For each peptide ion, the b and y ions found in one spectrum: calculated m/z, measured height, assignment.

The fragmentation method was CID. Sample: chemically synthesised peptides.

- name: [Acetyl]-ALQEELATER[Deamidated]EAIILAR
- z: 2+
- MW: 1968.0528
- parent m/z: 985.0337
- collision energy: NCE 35
355.198 | 4 <b3>
359.240 | 50 <y3>
472.324 | 100 <y4>
484.240 | 12 <b4>
585.408 | 35 <y5>
592.793 | 5 <b10++>
613.283 | 54 <b5>
656.445 | 33 <y6>
657.315 | 6 <b11++>
726.367 | 54 <b6>
743.417 | 2 <y13++>
749.375 | 2 <b13++>
785.488 | 26 <y7>
797.404 | 48 <b7>
805.917 | 6 <b14++>
807.938 | 6 <y14++>
862.459 | 7 <b15++>
871.968 | 60 <y15++>
897.978 | 8 <b16++>
898.452 | 25 <b8>
928.510 | 33 <y16++>
942.573 | 68 <y8>
1027.494 | 5 <b9>
1071.616 | 26 <y9>
1172.663 | 59 <y10>
1184.579 | 1 <b10>
1243.700 | 45 <y11>
1313.622 | 16 <b11>
1356.785 | 17 <y12>
1384.659 | 44 <b12>
1485.827 | 4 <y13>
1497.743 | 78 <b13>
1610.827 | 74 <b14>
1614.870 | 4 <y14>
1723.911 | 19 <b15>
1794.948 | 13 <b16>

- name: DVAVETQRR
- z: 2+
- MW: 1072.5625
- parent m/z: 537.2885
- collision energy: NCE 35
175.119 | 4 <y1>
215.103 | 8 <b2>
280.667 | 7 <y4++>
286.140 | 10 <b3>
345.188 | 1 <y5++>
385.208 | 2 <b4>
394.722 | 3 <y6++>
430.241 | 9 <y7++>
479.775 | 100 <y8++>
514.251 | 2 <b5>
560.326 | 4 <y4>
689.369 | 2 <y5>
899.458 | 6 <b8>

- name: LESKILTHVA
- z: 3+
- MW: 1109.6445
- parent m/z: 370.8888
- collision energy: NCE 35
189.123 | 3 <y2>
229.634 | 1 <b4++>
243.134 | 19 <b2>
270.661 | 4 <y5++>
286.176 | 2 <b5++>
326.182 | 2 <y3>
327.203 | 8 <y6++>
342.718 | 4 <b6++>
391.250 | 1 <y7++>
427.230 | 9 <y4>
434.766 | 100 <y8++>
458.261 | 3 <b4>
461.771 | 16 <b8++>
499.287 | 55 <y9++>
511.306 | 8 <b9++>
540.314 | 7 <y5>
571.345 | 2 <b5>
653.398 | 4 <y6>

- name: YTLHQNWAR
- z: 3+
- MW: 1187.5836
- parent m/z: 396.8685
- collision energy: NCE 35
175.119 | 2 <y1>
246.156 | 9 <y2>
258.134 | 2 <b4++>
265.118 | 17 <b2>
337.672 | 6 <y5++>
378.202 | 3 <b3>
379.185 | 11 <b6++>
406.202 | 9 <y6++>
432.235 | 6 <y3>
462.744 | 100 <y7++>
472.225 | 3 <b7++>
513.267 | 25 <y8++>
515.261 | 3 <b4>
546.278 | 2 <y4>
674.337 | 3 <y5>

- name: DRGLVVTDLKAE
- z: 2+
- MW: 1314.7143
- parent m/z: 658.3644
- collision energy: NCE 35
219.098 | 3 <y2>
272.135 | 5 <b2>
320.692 | 1 <b6++>
329.157 | 2 <b3>
338.679 | 3 <y6++>
347.193 | 8 <y3>
371.216 | 5 <b7++>
388.213 | 1 <y7++>
428.730 | 10 <b8++>
437.748 | 6 <y8++>
442.241 | 11 <b4>
460.277 | 38 <y4>
485.272 | 17 <b9++>
494.290 | 2 <y9++>
522.800 | 14 <y10++>
541.309 | 86 <b5>
549.319 | 9 <b10++>
584.838 | 100 <b11++>
600.851 | 46 <y11++>
640.378 | 96 <b6>
676.351 | 8 <y6>
741.425 | 14 <b7>
775.420 | 5 <y7>
856.452 | 82 <b8>
874.488 | 5 <y8>
969.536 | 81 <b9>
987.572 | 6 <y9>
1044.594 | 3 <y10>
1097.631 | 15 <b10>

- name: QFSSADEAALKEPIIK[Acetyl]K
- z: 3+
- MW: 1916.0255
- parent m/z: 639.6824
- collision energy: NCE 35
272.197 | 1 <y4++>
276.134 | 4 <b2>
317.218 | 11 <y2>
320.723 | 9 <y5++>
363.166 | 1 <b3>
385.245 | 1 <y6++>
430.302 | 10 <y3>
449.292 | 15 <y7++>
450.198 | 1 <b4>
505.834 | 10 <y8++>
541.353 | 12 <y9++>
543.386 | 4 <y4>
576.871 | 14 <y10++>
640.439 | 12 <y5>
641.392 | 9 <y11++>
687.830 | 1 <b13++>
698.906 | 36 <y12++>
734.424 | 64 <y13++>
765.305 | 2 <b7>
769.482 | 30 <y6>
777.940 | 53 <y14++>
800.914 | 10 <b15++>
821.457 | 100 <y15++>
885.967 | 5 <b16++>
894.991 | 7 <y16++>
897.577 | 9 <y7>
1010.661 | 2 <y8>
1020.463 | 1 <b10>

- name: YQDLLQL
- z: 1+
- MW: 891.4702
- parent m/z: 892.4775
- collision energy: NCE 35
292.129 | 5 <b2>
373.245 | 4 <y3>
407.156 | 19 <b3>
486.329 | 2 <y4>
520.240 | 26 <b4>
601.356 | 10 <y5>
633.324 | 89 <b5>
729.414 | 3 <y6>
761.383 | 100 <b6>

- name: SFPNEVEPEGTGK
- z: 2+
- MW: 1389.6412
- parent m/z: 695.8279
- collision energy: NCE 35
575.246 | 2 <b5>
578.778 | 100 <y11++>
588.299 | 6 <y6>
652.312 | 1 <y12++>
674.314 | 3 <b6>
717.341 | 5 <y7>
803.357 | 3 <b7>
816.410 | 4 <y8>
945.452 | 1 <y9>
1156.548 | 5 <y11>

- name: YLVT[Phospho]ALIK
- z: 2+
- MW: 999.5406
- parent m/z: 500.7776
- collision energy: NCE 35
147.113 | 3 <y1>
260.197 | 9 <y2>
277.155 | 48 <b2>
373.281 | 4 <y3>
376.223 | 6 <b3>
419.246 | 3 <y7++>
444.318 | 10 <y4>
625.332 | 18 <y5>
628.274 | 2 <b5>
724.400 | 100 <y6>
741.358 | 4 <b6>
837.485 | 8 <y7>
854.442 | 6 <b7>

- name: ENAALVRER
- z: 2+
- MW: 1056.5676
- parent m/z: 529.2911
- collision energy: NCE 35
175.119 | 25 <y1>
244.093 | 6 <b2>
280.169 | 2 <y4++>
304.162 | 8 <y2>
315.130 | 7 <b3>
336.711 | 4 <y5++>
372.230 | 9 <y6++>
386.167 | 5 <b4>
407.748 | 19 <y7++>
460.263 | 6 <y3>
464.770 | 100 <y8++>
499.251 | 18 <b5>
559.331 | 9 <y4>
672.415 | 8 <y5>
743.452 | 6 <y6>
754.421 | 11 <b7>
814.489 | 3 <y7>
883.463 | 39 <b8>

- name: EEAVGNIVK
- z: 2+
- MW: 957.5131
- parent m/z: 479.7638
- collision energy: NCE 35
147.113 | 5 <y1>
246.181 | 6 <y2>
259.092 | 2 <b2>
330.130 | 1 <b3>
350.721 | 5 <y7++>
359.265 | 3 <y3>
429.198 | 2 <b4>
473.308 | 3 <y4>
530.330 | 100 <y5>
629.398 | 10 <y6>
700.435 | 9 <y7>

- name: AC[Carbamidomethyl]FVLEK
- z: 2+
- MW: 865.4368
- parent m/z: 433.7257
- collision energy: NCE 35
147.113 | 2 <y1>
232.075 | 29 <b2>
276.155 | 4 <y2>
379.143 | 7 <b3>
389.239 | 10 <y3>
398.207 | 17 <y6++>
478.212 | 4 <b4>
488.308 | 12 <y4>
591.296 | 3 <b5>
635.376 | 100 <y5>
720.339 | 4 <b6>
795.407 | 3 <y6>

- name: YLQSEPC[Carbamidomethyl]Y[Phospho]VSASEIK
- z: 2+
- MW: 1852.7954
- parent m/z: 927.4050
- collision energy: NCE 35
277.155 | 1 <b2>
405.213 | 4 <b3>
476.271 | 3 <y4>
492.245 | 2 <b4>
547.309 | 2 <y5>
617.265 | 9 <y10++>
621.288 | 13 <b5>
634.341 | 7 <y6>
733.409 | 4 <y7>
789.331 | 7 <y13++>
845.873 | 1 <y14++>
878.371 | 7 <b7>
976.439 | 1 <y8>
1121.401 | 2 <b8>
1136.469 | 1 <y9>
1220.469 | 4 <b9>
1233.522 | 100 <y10>
1362.565 | 4 <y11>
1378.538 | 2 <b11>
1449.597 | 12 <y12>
1465.571 | 1 <b12>
1594.613 | 1 <b13>
1707.697 | 1 <b14>

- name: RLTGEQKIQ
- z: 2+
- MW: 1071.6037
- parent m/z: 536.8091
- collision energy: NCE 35
260.160 | 12 <y2>
270.192 | 2 <b2>
371.240 | 3 <b3>
388.255 | 4 <y3>
407.233 | 4 <b7++>
428.262 | 2 <b4>
458.759 | 1 <y8++>
463.775 | 100 <b8++>
516.314 | 8 <y4>
557.304 | 21 <b5>
685.363 | 25 <b6>
702.378 | 8 <y6>
813.458 | 61 <b7>
916.510 | 2 <y8>
926.542 | 23 <b8>